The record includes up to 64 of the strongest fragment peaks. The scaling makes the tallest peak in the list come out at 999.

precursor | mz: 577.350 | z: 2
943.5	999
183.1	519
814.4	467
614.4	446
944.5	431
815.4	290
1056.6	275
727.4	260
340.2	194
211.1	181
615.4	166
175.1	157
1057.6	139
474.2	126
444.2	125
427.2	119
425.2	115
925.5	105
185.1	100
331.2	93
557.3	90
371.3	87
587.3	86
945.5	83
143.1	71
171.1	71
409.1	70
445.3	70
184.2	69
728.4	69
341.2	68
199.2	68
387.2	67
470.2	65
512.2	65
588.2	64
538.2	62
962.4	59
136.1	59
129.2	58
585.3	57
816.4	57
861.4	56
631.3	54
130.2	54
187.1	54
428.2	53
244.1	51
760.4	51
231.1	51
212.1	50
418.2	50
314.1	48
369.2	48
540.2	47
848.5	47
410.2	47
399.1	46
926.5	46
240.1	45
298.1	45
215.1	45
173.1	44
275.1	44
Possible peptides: {"PIESIGLIGVR": "99%"}
Modified residues: none
Molecular formula: C52H92N14O15
Theoretical neutral mass: 1152.6867 Da
Bond coverage: 9 of 10
Protein match: Phycobilisome protein (Tery_4799, Q10VH4)
Protein's organism: Trichodesmium erythraeum
Termini: one end was not made by the enzyme
Order not fixed by the main ion series: G9-V10
What each peak is:
- 943.5: y9
- 183.1: a2
- 814.4: y8
- 614.4: y6
- 944.5: y9 isotope
- 815.4: y8 isotope
- 1056.6: y10
- 727.4: y7
- 340.2: b3
- 211.1: b2
- 615.4: y6 isotope
- 175.1: y1
- 1057.6: y10 isotope
- 444.2: y4
- 427.2: b4
- 925.5: y9-H2O
- 331.2: y3
- 557.3: y5
- 409.1: b4-H2O
- 728.4: y7 isotope
- 314.1: y3-NH3
- 540.2: b5

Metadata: The specimen is from Trichodesmium erythraeum IMS101. Conditions of this sample: strain: IMS101. The digesting enzyme was trypsin. What were the spectra measured on? Orbitrap Fusion. Fragments were measured at unit resolution, so match them within 0.5 m/z.